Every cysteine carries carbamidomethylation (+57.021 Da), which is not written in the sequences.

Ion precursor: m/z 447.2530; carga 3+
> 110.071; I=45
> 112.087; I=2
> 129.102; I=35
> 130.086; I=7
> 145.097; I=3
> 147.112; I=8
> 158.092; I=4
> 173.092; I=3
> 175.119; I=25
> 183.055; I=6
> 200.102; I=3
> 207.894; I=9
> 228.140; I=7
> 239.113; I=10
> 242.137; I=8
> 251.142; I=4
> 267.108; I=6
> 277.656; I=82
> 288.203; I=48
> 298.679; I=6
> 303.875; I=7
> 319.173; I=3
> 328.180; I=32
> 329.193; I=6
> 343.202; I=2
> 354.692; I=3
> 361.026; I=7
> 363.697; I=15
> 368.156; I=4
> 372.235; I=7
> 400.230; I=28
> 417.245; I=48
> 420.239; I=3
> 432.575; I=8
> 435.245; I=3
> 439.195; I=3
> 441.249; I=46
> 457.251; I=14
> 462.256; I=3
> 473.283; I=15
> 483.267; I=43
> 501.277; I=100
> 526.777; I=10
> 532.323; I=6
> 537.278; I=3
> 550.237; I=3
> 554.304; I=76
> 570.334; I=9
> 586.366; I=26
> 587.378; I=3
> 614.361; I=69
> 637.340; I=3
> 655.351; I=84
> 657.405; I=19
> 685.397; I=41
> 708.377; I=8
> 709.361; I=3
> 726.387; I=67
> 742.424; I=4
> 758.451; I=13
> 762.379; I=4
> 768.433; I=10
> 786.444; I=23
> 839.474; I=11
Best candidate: RTAATLATHELR (almost certain, 99%)
Mods: none; Precursor error: +0.3 ppm; Matched intensity: 88%; Source protein: Leucine-rich repeat-containing protein 47 (LRRC47, Q8N1G4); Protein positions: 370-381; Organism: Homo sapiens; Observed mass: 1338.737 Da; Order not fixed by the main ion series: R1-A3
Interpreted peaks:
mz,ion
110.071,imm H
112.087,imm R-NH3
145.097,internal-TA-CO
158.092,y1-NH3
173.092,internal-TA
175.119,y1
239.113,internal-TH
242.137,b5-H2O(2+)
251.142,b5(2+)
267.108,internal-HE
277.656,y4(2+)
288.203,y2
298.679,b6-H2O(2+)
319.173,y5-H2O(2+)
328.180,y5(2+)
329.193,b3
343.202,b7(2+)
354.692,y6-H2O(2+)
363.697,y6(2+)
368.156,internal-THE
372.235,a4
400.230,b4
417.245,y3
420.239,y7(2+)
439.195,internal-ATHE
441.249,p-H2O(3+)
462.256,b9(2+)
473.283,a5
483.267,b5-H2O
501.277,b5
526.777,b10(2+)
537.278,y4-NH3
554.304,y4
586.366,a6
614.361,b6
637.340,y5-H2O
655.351,y5
657.405,a7
685.397,b7
708.377,y6-H2O
709.361,y6-NH3
726.387,y6
758.451,a8
768.433,b8-H2O
786.444,b8
839.474,y7

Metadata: organism=Homo sapiens. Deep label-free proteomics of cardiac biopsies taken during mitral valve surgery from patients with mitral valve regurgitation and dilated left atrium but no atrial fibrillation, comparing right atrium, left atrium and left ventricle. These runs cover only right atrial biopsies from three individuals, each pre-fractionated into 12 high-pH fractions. Digested with trypsin. Run on Q Exactive, fragmented with HCD.